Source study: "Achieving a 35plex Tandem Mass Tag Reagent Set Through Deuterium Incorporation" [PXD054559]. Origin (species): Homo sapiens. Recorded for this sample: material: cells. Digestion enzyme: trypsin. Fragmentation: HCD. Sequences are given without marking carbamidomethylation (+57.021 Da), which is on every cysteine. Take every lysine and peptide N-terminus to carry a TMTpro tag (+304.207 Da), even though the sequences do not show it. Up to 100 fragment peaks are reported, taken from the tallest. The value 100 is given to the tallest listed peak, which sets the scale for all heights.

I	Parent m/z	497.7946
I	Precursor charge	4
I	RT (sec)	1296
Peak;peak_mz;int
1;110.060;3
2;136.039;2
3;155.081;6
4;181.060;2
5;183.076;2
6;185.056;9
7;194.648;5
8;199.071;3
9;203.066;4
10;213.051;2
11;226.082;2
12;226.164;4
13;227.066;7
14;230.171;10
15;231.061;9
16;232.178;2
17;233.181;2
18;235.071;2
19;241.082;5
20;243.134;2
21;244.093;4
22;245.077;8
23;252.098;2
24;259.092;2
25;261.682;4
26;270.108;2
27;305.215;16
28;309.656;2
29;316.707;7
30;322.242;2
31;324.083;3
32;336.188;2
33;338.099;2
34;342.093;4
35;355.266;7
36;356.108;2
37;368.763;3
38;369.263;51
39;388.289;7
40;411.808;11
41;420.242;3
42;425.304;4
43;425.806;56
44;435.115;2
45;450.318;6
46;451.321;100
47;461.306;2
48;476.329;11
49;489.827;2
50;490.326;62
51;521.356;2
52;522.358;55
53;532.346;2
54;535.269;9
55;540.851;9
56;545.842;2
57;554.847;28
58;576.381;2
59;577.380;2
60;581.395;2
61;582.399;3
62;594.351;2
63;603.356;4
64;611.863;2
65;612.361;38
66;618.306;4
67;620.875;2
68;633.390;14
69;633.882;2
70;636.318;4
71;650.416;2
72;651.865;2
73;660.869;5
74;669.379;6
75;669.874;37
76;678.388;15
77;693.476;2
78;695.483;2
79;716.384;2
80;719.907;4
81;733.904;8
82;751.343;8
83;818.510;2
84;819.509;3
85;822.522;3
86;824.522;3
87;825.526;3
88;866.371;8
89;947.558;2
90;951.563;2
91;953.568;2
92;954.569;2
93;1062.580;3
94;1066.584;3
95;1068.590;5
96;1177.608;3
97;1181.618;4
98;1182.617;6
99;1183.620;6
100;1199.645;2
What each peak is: 451.321 [y1+], 226.164 [y1++], 522.358 [y2+], 261.682 [y2++], 650.416 [y3+], 369.263 [b1++], 425.806 [b2++], 490.326 [b3++], 554.847 [b4++], 612.361 [b5++], 669.874 [b6++], 733.904 [b7++], 633.390 [y3-NH3+], 545.842 [b4-H2O++], 603.356 [b5-H2O++], 660.869 [b6-H2O++], 203.066 [int DD-CO], 227.066 [int ED-H2O], 231.061 [int DD], 241.082 [int EE-H2O], 243.134 [int LE], 244.093 [int DQ], 245.077 [int ED], 259.092 [int EE], 305.215 [tag ion]
Likeliest peptide: KLEEDDQAK (firm)
Calculated mass: 1987.1408 Da
Explained intensity: 65%
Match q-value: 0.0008
Protein match: YEATS domain-containing protein 4 (YEATS4, O95619)
Protein positions: 217-225
Order not fixed by the main ion series: none